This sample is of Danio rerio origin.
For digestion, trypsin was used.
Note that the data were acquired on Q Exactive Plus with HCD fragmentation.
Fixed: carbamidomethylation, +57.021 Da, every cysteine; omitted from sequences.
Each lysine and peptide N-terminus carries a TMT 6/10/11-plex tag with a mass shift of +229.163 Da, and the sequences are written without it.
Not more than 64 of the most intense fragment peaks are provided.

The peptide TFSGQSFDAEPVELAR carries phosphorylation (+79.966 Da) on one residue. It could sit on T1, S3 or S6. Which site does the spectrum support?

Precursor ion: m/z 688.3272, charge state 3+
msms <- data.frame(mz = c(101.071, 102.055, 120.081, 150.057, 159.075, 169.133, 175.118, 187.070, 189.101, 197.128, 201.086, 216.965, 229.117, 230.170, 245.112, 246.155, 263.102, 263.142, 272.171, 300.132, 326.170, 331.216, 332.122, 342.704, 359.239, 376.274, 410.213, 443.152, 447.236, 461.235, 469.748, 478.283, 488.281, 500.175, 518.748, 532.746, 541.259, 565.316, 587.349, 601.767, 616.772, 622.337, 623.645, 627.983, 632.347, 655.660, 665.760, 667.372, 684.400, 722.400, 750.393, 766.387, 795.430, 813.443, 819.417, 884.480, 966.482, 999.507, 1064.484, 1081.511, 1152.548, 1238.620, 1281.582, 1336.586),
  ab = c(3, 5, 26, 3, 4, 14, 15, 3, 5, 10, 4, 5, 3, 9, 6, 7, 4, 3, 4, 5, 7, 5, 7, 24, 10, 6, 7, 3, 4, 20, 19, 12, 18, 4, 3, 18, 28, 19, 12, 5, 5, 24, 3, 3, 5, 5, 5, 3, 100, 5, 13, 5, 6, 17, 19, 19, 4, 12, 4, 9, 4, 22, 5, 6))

The assignment to S6 agrees with b3 at 565.316, b4 at 622.337 and b5 at 750.393, while the assignment to S3 does not. The modification must be on S6, not on T1, to fit b3 at 565.316, b4 at 622.337 and b5 at 750.393. The answer is S6, corresponding to TFSGQS[+79.9663]FDAEPVELAR.

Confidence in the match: firm, 99%
Fragment matches:
101.071,immonium Q
102.055,immonium E
120.081,immonium F
159.075,int. DA-CO
169.133,int. PV-CO
175.118,y1
187.070,int. DA
197.128,int. PV
201.086,int. AE
229.117,int. VE
230.170,tag ion
246.155,y2
263.102,int. FD
326.170,int. EPV
331.216,b1
342.704,y6(2+)
359.239,y3
478.283,b2
488.281,y4
565.316,b3
587.349,y5
622.337,b4
655.660,precursor-H3PO4(3+)
667.372,y6-NH3
684.400,y6
722.400,a5
750.393,b5
795.430,y7-H2O
813.443,y7
819.417,b6-H3PO4
884.480,y8
966.482,b7-H3PO4
999.507,y9
1081.511,b8-H3PO4
1152.548,b9-H3PO4
1281.582,b10-H3PO4